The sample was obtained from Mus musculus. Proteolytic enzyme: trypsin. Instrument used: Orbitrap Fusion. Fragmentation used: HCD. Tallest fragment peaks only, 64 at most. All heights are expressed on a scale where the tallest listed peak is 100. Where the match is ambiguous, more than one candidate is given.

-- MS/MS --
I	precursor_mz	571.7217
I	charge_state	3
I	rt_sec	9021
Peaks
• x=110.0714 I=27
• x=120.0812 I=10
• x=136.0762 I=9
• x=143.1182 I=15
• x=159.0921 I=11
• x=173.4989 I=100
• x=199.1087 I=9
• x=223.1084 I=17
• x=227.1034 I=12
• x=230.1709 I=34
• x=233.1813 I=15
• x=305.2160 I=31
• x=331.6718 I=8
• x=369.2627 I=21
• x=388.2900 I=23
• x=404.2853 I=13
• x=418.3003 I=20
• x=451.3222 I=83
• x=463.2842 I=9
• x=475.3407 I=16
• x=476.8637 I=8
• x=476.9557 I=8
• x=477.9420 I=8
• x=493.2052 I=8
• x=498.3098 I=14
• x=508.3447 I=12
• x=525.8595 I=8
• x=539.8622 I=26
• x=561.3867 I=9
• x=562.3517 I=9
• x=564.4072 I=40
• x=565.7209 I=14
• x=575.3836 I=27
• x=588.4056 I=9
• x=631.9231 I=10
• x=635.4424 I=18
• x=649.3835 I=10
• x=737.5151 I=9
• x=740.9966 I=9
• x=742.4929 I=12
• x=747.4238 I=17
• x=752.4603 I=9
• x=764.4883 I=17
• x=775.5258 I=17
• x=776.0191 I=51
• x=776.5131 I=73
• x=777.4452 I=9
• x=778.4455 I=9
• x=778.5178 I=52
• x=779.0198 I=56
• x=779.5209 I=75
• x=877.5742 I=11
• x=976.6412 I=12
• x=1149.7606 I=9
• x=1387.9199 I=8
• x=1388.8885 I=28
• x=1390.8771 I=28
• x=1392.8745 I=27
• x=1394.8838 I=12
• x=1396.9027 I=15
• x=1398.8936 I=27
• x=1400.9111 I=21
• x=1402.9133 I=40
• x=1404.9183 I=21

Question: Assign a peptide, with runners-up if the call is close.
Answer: (tmtpro)-K(tmtpro)VLEALK(tmtpro)
Match confidence: firm

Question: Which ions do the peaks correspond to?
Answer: 305.22 -> intact tag, 369.26 -> b1 2+, 451.32 -> y1, 475.34 -> b3 2+, 539.86 -> b4 2+, 564.41 -> y2, 565.72 -> precursor-H2O 3+, 575.38 -> b5 2+, 631.92 -> b6 2+, 635.44 -> y3, 737.52 -> b1, 764.49 -> y4, 877.57 -> y5, 976.64 -> y6, 1149.76 -> b5

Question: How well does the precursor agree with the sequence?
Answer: With a calculated m/z of 571.7200, the error comes to +3.0 ppm.

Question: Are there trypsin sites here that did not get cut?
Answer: 1, on the C-terminal side of K1.

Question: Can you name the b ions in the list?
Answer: b1, b3, b4, b5 and b6.